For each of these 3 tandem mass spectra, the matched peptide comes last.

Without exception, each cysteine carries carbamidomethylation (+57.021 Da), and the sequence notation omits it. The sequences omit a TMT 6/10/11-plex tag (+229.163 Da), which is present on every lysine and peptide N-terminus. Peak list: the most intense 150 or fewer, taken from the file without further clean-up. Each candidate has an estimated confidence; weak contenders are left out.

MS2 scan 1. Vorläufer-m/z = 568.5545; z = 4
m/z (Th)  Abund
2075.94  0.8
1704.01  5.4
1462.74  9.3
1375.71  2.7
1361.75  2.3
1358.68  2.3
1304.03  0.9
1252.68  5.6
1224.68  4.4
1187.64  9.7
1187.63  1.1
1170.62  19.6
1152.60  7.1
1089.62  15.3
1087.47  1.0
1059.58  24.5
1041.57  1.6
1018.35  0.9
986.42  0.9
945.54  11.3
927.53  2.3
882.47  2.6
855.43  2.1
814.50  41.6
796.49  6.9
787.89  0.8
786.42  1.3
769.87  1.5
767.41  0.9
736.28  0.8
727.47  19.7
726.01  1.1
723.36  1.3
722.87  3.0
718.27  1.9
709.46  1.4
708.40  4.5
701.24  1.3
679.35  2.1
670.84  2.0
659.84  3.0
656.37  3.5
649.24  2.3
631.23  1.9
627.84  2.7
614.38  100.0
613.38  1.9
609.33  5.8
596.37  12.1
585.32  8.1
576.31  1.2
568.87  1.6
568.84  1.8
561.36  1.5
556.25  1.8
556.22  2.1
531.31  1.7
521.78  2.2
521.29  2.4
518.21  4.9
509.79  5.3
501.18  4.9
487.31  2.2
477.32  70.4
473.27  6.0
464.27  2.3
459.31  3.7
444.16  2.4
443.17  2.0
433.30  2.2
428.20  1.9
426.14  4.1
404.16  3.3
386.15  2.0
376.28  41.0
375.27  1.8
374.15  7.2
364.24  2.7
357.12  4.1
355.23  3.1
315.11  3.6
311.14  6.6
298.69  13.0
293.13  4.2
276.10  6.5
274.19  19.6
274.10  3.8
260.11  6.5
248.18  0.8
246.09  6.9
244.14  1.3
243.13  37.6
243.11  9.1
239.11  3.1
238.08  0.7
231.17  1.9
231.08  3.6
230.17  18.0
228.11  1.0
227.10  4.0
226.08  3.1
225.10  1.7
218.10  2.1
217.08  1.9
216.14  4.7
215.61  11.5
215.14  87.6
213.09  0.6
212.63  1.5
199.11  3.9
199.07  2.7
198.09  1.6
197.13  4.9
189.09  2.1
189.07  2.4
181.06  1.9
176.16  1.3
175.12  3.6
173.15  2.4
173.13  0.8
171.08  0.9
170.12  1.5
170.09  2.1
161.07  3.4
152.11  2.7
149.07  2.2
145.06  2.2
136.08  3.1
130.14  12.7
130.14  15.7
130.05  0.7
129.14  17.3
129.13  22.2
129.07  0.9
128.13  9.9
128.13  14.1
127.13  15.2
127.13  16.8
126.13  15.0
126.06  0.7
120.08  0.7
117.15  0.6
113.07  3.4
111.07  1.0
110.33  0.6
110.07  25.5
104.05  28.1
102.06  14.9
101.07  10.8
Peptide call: ACKEAAYHPEVAPDVR (90%)
Fragment matches: 102.06 imm(E), 110.07 imm(H), 111.07 imm(H) isotope, 126.13 tag reporter, 127.13 tag reporter, 127.13 tag reporter, 128.13 tag reporter, 128.13 tag reporter, 129.13 tag reporter, 129.14 tag reporter, 130.14 tag reporter, 130.14 tag reporter, 136.08 imm(Y), 175.12 y1, 230.17 cleaved tag, 231.17 cleaved tag isotope, 274.19 y2, 509.79 b5^2+, 656.37 y6, 767.41 y7-H2O, 882.47 y8, 1089.62 b6, 1224.68 a7, 1252.68 b7

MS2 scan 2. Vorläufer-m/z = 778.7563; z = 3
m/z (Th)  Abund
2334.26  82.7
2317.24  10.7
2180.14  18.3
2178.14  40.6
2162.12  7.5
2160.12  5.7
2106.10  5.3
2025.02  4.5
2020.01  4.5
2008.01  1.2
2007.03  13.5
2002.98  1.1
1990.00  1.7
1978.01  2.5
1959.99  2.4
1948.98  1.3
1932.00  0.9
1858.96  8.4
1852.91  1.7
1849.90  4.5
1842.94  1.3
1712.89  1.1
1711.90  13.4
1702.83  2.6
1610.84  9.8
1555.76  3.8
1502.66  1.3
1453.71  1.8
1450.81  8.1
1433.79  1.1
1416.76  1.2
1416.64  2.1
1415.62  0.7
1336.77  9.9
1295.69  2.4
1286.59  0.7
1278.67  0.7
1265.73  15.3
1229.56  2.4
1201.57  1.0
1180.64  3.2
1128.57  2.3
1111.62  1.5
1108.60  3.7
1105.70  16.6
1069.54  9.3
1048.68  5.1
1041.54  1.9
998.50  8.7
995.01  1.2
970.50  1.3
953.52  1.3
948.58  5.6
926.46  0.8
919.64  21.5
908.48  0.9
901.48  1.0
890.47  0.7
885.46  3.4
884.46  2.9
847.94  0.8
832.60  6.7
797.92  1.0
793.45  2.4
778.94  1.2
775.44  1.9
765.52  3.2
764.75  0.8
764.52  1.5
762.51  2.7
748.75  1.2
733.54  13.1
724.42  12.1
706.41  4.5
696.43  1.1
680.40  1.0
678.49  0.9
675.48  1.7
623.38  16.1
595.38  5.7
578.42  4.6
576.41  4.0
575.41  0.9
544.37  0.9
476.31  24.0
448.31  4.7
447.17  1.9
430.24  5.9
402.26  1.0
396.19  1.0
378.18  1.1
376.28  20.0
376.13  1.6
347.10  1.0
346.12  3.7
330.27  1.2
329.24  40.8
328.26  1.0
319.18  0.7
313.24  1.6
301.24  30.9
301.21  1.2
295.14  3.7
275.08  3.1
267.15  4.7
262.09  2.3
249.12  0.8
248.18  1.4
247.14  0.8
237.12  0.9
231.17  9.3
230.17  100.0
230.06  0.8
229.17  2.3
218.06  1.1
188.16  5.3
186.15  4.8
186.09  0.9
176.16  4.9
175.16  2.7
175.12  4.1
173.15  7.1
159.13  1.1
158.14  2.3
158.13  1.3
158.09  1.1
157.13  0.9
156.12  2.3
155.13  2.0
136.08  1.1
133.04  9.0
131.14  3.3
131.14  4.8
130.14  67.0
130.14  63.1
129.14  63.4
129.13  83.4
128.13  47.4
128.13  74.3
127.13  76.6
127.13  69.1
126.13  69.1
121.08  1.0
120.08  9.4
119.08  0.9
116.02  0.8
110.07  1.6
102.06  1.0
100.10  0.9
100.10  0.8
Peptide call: VFFTCNACGESVKK (99%)
Fragment matches: 102.06 imm(E), 120.08 imm(F), 121.08 imm(F) isotope, 126.13 tag reporter, 127.13 tag reporter, 127.13 tag reporter, 128.13 tag reporter, 128.13 tag reporter, 129.13 tag reporter, 129.14 tag reporter, 130.14 tag reporter, 130.14 tag reporter, 131.14 tag reporter, 131.14 tag reporter, 133.04 imm(C(cam)), 158.09 internal NA-CO, 186.09 internal NA, 218.06 internal CG, 230.17 cleaved tag, 231.17 cleaved tag isotope, 249.12 internal FT, 262.09 internal TC, 267.15 internal FF-CO, 275.08 internal CN, 295.14 internal FF, 301.24 a1, 329.24 b1, 346.12 internal CNA, 347.10 internal CGE, 376.13 internal TCN, 376.28 y1, 378.18 internal FFT-H2O, 396.19 internal FFT, 447.17 internal TCNA, 448.31 a2, 476.31 b2, 544.37 internal SVK, 595.38 a3, 623.38 b3, 696.43 a4, 706.41 b4-H2O, 724.42 b4, 733.54 y2, 832.60 y3, 847.94 y11-NH3^2+, 884.46 b5, 919.64 y4, 970.50 a6, 995.01 y13-NH3^2+, 998.50 b6, 1041.54 a7, 1048.68 y5, 1069.54 b7, 1105.70 y6, 1201.57 a8, 1229.56 b8, 1265.73 y7, 1286.59 b9, 1336.77 y8, 1415.62 b10, 1433.79 y9-NH3, 1450.81 y9, 1502.66 b11, 1610.84 y10, 1711.90 y11, 1712.89 y11 isotope, 1858.96 y12, 2334.26 prec

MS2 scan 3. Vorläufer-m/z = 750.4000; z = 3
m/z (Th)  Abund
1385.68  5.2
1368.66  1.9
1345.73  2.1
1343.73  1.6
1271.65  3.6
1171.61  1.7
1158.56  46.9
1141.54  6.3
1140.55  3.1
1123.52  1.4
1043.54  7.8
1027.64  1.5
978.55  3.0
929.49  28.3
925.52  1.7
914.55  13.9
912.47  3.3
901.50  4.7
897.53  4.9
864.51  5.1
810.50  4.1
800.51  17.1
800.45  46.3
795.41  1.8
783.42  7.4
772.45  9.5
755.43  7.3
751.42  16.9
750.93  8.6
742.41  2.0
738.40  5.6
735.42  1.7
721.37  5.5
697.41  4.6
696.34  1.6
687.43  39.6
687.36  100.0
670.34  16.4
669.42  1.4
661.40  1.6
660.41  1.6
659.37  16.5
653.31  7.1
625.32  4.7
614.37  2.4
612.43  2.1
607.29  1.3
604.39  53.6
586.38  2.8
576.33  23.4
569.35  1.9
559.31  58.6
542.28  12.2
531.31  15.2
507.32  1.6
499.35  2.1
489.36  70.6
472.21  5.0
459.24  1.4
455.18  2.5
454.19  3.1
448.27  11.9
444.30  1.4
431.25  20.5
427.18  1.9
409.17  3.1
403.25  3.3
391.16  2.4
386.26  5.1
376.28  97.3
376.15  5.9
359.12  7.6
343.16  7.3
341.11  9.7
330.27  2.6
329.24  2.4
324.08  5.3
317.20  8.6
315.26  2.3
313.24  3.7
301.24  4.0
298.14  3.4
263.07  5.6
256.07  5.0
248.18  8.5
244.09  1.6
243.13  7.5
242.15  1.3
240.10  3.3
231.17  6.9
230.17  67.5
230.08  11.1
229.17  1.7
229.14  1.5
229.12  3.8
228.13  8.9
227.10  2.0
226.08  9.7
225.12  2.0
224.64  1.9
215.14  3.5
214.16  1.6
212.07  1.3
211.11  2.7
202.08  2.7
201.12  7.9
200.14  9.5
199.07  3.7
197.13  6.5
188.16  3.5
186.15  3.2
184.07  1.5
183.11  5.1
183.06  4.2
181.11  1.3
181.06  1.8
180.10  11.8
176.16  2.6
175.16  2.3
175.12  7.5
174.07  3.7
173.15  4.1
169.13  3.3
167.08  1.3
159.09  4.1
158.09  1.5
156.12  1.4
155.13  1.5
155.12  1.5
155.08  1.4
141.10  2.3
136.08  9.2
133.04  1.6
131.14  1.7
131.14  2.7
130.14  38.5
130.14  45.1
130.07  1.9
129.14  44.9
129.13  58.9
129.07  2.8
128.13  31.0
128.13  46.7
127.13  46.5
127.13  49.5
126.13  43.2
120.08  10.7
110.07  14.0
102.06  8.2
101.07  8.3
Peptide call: SNQQLENDLNLM(+15.99)DIK (99%)
Fragment matches: 101.07 imm(Q), 102.06 imm(E), 126.13 tag reporter, 127.13 tag reporter, 127.13 tag reporter, 128.13 tag reporter, 128.13 tag reporter, 129.13 tag reporter, 129.14 tag reporter, 130.14 tag reporter, 130.14 tag reporter, 131.14 tag reporter, 131.14 tag reporter, 200.14 internal LN-CO, 201.12 internal DL-CO, 202.08 internal ND-CO, 214.16 internal QL-CO, 215.14 internal LE-CO, 225.12 internal LE-H2O, 226.08 internal EN-H2O, 228.13 internal LN, 229.12 internal DL, 229.14 internal LN isotope, 230.08 internal ND, 230.17 cleaved tag, 231.17 cleaved tag isotope, 242.15 internal QL, 243.13 internal LE, 244.09 internal EN, 263.07 internal M(+15.99)D, 317.20 b1, 341.11 internal END-H2O, 343.16 internal NDL, 359.12 internal END, 376.15 internal LM(+15.99)D, 376.28 y1, 403.25 a2, 431.25 b2, 472.21 internal LEND, 489.36 y2, 531.31 a3, 542.28 b3-NH3, 559.31 b3, 586.38 y3-H2O, 604.39 y3, 659.37 a4, 670.34 b4-NH3, 687.36 b4, 687.43 y4-CH4SO, 772.45 a5, 783.42 b5-NH3, 800.45 b5, 800.51 y5-CH4SO, 864.51 y5, 901.50 a6, 912.47 b6-NH3, 914.55 y6-CH4SO, 929.49 b6, 978.55 y6, 1027.64 y7-CH4SO, 1043.54 b7, 1140.55 b8-H2O, 1141.54 b8-NH3, 1158.56 b8, 1271.65 b9, 1368.66 b10-NH3, 1385.68 b10

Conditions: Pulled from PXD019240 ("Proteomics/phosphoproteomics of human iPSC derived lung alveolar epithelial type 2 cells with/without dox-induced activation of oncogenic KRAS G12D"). Sampled organism(s): Homo sapiens. Tryptic digestion, TMT 10-plex labelling of eight samples, pooling, basic reversed-phase HPLC into 12 fractions; each fraction analysed directly for proteome and after phosphopeptide enrichment; HCD on Q Exactive HF-X; MaxQuant/Andromeda peak lists. Enzymatic digestion was performed using trypsin. The instrument used was Q Exactive HF-X. Note that fragments of known charge are reported as if singly charged.